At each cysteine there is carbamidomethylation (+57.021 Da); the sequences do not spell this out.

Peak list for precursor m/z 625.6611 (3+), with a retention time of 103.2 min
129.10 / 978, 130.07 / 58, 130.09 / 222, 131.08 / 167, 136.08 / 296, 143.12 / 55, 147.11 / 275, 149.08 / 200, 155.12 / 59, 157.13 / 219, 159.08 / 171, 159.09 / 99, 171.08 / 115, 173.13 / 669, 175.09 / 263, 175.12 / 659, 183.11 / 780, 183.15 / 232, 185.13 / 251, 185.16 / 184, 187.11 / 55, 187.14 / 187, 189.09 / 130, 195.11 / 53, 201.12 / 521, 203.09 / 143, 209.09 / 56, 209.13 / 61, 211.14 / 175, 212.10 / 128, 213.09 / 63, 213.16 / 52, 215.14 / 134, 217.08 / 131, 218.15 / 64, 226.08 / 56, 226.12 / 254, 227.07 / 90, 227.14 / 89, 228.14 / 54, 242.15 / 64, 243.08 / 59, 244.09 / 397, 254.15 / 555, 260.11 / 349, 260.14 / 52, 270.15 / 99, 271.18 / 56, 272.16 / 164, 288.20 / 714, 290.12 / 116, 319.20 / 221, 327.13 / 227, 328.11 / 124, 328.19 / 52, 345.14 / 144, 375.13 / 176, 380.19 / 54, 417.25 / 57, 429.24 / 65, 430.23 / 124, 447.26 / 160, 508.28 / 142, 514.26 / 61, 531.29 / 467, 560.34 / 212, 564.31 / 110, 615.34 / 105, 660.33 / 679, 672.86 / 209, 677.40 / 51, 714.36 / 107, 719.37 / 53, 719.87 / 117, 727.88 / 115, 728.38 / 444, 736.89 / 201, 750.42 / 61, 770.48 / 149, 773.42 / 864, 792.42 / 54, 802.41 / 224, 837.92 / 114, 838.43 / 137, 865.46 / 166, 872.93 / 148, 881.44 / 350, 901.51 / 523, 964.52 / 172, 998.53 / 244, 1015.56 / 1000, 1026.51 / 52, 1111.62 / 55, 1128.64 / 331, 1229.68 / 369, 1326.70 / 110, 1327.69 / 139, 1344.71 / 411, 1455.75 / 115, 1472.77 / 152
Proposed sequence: ISAMQDTINKLENELR, probability 0.99
Mods: none
Formula: C78H135N23O28S
Precursor error: +2.5 ppm
Intensity explained: 67%
Bonds covered: 15 of 15
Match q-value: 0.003
Source protein: Neurofilament light polypeptide (NEFL, A0ABI7YWN3)
Residues: 366-381
Cleavage: one end was not made by the enzyme
Order not shown by the fragments: none
Peaks accounted for: 131.08 internal SA-CO, 159.08 internal SA, 173.13 a2, 175.09 internal AM-CO, 175.12 y1, 183.11 b2-H2O, 187.14 internal TI-CO, 189.09 internal DT-CO, 201.12 b2, 203.09 internal AM, 209.13 y3^2, 215.14 internal TI, 217.08 internal DT, 228.14 internal IN, 244.09 internal QD, 254.15 b3-H2O, 260.11 internal MQ, 271.18 y2-NH3, 272.16 b3, 288.20 y2, 290.12 internal SAM, 327.13 internal QDT-H2O, 345.14 internal QDT, 375.13 internal MQD, 417.25 y3, 508.28 y8^2, 514.26 y4-NH3, 531.29 y4, 615.34 y10^2, 660.33 y5, 672.86 y11^2, 727.88 y12-H2O^2, 728.38 y12-NH3^2, 736.89 y12^2, 773.42 y6, 802.41 y13^2, 837.92 y14^2, 838.43 y14^2 13C, 872.93 y15-NH3^2, 881.44 y15^2, 901.51 y7, 998.53 y8-NH3, 1015.56 y8, 1111.62 y9-NH3, 1128.64 y9, 1229.68 y10, 1326.70 y11-H2O, 1327.69 y11-NH3, 1455.75 y12-NH3, 1472.77 y12

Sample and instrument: Sample source (organism): Felis catus. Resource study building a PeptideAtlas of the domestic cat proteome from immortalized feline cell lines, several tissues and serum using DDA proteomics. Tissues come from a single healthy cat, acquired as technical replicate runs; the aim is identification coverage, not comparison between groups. Sample conditions: material: brain tissue; health: healthy. Cleavage enzyme: trypsin. The spectra come from Q Exactive HF, and fragmentation was by HCD.